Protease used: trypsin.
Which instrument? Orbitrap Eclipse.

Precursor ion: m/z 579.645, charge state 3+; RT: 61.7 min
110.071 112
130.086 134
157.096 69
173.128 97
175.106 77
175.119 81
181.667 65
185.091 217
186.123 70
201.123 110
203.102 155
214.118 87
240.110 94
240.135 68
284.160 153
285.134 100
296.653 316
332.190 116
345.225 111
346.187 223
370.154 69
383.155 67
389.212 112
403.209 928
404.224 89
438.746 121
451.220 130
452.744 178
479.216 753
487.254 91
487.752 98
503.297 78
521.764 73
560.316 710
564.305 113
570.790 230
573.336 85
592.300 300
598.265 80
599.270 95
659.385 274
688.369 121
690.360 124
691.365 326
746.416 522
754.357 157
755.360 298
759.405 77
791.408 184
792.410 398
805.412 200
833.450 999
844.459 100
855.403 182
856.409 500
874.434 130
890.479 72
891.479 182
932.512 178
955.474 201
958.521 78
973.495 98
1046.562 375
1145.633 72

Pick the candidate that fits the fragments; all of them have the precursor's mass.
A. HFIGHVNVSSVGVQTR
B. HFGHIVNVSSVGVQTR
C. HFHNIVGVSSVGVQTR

Option: B; peptide: HFGHIVNVSSVGVQTR.

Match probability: 99%
Peak identities: 833.45 = y8; 403.21 = b7++; 479.22 = b4; 560.32 = y5; 746.42 = y7; 1046.56 = y10; 691.37 = b6; 296.65 = b5++; 592.30 = b5; 659.39 = y6; 346.19 = b6++; 805.41 = b7; 452.74 = b8++; 932.51 = y9; 451.22 = a4; 564.31 = a5; 110.07 = imm H; 285.13 = b2; 973.50 = b9-H2O; 487.75 = b9-NH3++; 240.11 = b4++; 487.25 = b9-H2O++; 404.22 = y3; 214.12 = internal VN; 175.12 = y1; 503.30 = y4; 1145.63 = y11; 186.12 = internal VN-CO; 157.10 = internal VG